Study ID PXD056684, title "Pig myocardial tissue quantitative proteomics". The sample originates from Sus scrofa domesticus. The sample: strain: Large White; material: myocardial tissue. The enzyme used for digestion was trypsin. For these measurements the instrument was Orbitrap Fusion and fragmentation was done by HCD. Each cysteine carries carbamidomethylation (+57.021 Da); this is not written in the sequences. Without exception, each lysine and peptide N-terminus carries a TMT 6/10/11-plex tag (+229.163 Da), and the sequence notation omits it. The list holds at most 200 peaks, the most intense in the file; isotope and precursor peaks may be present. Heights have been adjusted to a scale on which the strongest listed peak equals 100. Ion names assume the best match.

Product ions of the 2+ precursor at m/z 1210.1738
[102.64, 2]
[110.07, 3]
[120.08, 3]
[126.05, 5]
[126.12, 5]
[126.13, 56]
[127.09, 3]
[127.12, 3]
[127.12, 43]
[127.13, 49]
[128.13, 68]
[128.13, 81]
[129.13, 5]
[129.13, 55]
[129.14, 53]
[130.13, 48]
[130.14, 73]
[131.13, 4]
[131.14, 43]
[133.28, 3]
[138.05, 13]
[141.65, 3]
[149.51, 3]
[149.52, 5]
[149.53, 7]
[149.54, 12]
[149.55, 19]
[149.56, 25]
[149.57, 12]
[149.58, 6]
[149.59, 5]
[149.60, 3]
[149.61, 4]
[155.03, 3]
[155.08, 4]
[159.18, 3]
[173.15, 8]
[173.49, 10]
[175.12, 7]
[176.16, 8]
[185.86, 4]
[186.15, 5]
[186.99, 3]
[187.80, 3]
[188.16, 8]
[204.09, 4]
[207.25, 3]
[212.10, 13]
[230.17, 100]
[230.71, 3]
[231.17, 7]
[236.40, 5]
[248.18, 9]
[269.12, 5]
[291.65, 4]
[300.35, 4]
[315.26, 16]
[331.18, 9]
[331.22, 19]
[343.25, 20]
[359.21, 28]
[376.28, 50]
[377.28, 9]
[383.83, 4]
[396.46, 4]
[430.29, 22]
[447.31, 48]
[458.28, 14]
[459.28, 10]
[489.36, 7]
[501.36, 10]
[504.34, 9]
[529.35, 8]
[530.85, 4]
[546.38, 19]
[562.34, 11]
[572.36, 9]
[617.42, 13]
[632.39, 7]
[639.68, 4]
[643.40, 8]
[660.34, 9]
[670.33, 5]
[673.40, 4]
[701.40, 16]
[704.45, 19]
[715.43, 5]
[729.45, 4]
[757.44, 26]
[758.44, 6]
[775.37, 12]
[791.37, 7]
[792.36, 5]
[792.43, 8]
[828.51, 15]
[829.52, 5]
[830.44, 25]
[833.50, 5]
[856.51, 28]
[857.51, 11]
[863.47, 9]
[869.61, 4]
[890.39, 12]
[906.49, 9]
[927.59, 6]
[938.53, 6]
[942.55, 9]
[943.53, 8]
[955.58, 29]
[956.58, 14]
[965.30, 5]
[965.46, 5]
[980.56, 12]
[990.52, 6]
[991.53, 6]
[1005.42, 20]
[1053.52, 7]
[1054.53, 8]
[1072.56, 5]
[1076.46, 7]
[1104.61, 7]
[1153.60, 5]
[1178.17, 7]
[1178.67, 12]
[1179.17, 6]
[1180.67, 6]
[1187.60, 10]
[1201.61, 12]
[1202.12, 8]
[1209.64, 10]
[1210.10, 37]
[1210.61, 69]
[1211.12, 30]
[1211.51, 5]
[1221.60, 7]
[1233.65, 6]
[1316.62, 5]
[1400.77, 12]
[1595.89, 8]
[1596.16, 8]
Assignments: {"376.28": "y1 +K", "504.34": "y2 +Q", "632.39": "y3 +Q", "343.25": "b1 +I", "430.29": "b2 +S", "529.35": "b3 +V", "643.40": "b4 +N", "757.44": "b5 +N", "856.51": "b6 +V", "955.58": "b7 +V", "715.43": "y4-CH4SO", "942.55": "y6-CH4SO", "1400.77": "y10-CH4SO", "315.26": "a1", "501.36": "a3", "729.45": "a5", "828.51": "a6", "927.59": "a7", "1178.17": "precursor-CH4SO^2", "120.08": "F immonium", "230.17": "intact tag", "126.12": "reporter", "126.13": "reporter", "127.12": "reporter", "127.12": "reporter", "127.13": "reporter", "128.13": "reporter", "128.13": "reporter", "129.13": "reporter", "129.13": "reporter", "129.14": "reporter", "130.13": "reporter", "130.14": "reporter", "131.13": "reporter", "131.14": "reporter", "231.17": "intact tag+i", "377.28": "y1+i", "758.44": "b5+i", "829.52": "a6+i", "857.51": "b6+i", "956.58": "b7+i", "1178.67": "precursor-CH4SO^2+i", "1179.17": "precursor-CH4SO^2+2i"}
Best match: ISVNNVVPVFDNLM(+15.99)QQK
Estimated confidence: 99%
Other possibilities: none close
PTMs: oxidation on M14 | Molecular formula: C102[13C]8H181N25[15N]2O31S | Calculated mass: 2418.3347 Da | Matched intensity: 53% | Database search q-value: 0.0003 | Precursor neutral mass: 2418.333 Da | Residues whose order the peaks leave open: P8-M14
Likely also present: TQLEELEDELQATEDAK, 2+, precursor 1210.62. Ions: y2 447.31, b2 459.28, y3 562.34, b3 572.36, b4 701.40, y5 792.43, b5 830.44, y6 863.47, b6 943.53, y7 991.53, b7 1072.56, y8 1104.61, b8 1187.60, y9 1233.65